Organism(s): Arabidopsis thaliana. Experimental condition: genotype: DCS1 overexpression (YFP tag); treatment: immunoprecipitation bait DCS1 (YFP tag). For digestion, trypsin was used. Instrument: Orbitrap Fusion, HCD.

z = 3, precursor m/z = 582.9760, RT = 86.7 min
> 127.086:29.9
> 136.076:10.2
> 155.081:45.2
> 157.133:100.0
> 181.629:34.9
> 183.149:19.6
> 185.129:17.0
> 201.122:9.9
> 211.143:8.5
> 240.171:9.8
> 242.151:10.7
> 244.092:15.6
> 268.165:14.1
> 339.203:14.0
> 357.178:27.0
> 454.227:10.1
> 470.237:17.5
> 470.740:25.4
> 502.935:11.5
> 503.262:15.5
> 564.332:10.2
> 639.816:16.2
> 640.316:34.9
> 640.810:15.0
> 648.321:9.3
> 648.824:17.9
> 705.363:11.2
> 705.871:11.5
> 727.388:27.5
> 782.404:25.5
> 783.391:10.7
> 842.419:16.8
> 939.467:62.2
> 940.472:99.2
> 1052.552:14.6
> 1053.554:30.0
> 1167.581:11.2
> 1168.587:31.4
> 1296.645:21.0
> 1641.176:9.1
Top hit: AIGPIQDLPDYNKFR (very strong)
Modified residues: none; Monoisotopic mass: 1745.9101 Da; Mass error: -2.2 ppm; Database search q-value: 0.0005; Peptide ends: one end was not made by the enzyme; Stretches of unproven order: A1-I2, Y11-R15
Explained peaks:
- a2, 157.133
- y7, 939.467
- y5, 727.388
- int IQD, 357.178
- y7(2+), 470.237
- b2, 185.129
- y6, 842.419
- y10-NH3(2+), 639.816
- y8, 1052.552
- int IGP, 268.165
- b4, 339.203
- y9, 1167.581
- b3, 242.151
- immonium Y, 136.076
- int PIQD, 454.227
- y10(2+), 648.321